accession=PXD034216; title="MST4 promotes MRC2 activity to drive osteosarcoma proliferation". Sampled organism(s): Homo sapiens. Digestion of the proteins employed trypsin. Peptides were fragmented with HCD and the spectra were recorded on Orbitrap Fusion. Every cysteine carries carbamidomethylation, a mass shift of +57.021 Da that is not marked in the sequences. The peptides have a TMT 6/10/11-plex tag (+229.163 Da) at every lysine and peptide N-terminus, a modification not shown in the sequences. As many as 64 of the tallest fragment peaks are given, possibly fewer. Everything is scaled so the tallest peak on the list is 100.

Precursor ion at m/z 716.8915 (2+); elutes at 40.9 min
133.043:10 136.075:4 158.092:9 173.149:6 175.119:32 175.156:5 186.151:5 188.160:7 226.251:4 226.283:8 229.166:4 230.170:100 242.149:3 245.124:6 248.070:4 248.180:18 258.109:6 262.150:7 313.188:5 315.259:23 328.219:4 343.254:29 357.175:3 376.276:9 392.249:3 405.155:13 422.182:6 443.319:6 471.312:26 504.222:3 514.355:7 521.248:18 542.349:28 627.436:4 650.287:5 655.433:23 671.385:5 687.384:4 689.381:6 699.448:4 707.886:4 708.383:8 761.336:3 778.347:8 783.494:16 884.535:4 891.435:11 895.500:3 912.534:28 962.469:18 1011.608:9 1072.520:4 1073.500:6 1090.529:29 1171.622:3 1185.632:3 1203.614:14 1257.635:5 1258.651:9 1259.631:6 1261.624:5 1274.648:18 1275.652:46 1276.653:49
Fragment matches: 133.043 = immonium C(cam) | 158.092 = y1-NH3 | 175.119 = y1 | 230.170 = cleaved tag | 242.149 = int(LQ) | 245.124 = y2-NH3 | 248.070 = int(CS) | 258.109 = int(QE) | 262.150 = y2 | 313.188 = int(QAL) | 315.259 = a1 | 343.254 = b1 | 357.175 = int(QEV) | 405.155 = y3-NH3 | 422.182 = y3 | 443.319 = a2 | 471.312 = b2 | 504.222 = y4-NH3 | 514.355 = a3 | 521.248 = y4 | 542.349 = b3 | 627.436 = a4 | 650.287 = y5 | 655.433 = b4 | 707.886 = parent-H2O^2+ | 708.383 = parent-NH3^2+ | 778.347 = y6 | 783.494 = b5 | 884.535 = a6 | 891.435 = y7 | 895.500 = b6-NH3 | 912.534 = b6 | 962.469 = y8 | 1011.608 = b7 | 1072.520 = y9-H2O | 1073.500 = y9-NH3 | 1090.529 = y9 | 1171.622 = b8 | 1258.651 = b9
Top candidate: LQALQEVCSR, probability 99%
Modified residues: only the fixed ones
Formula: C57[13C]4H106N17[15N]O19S
Monoisotopic mass: 1431.7707 Da
Precursor error: -1.6 ppm
Explained intensity: 69%
Bond coverage: 9 of 9
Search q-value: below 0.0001
Neutral mass: 1431.768 Da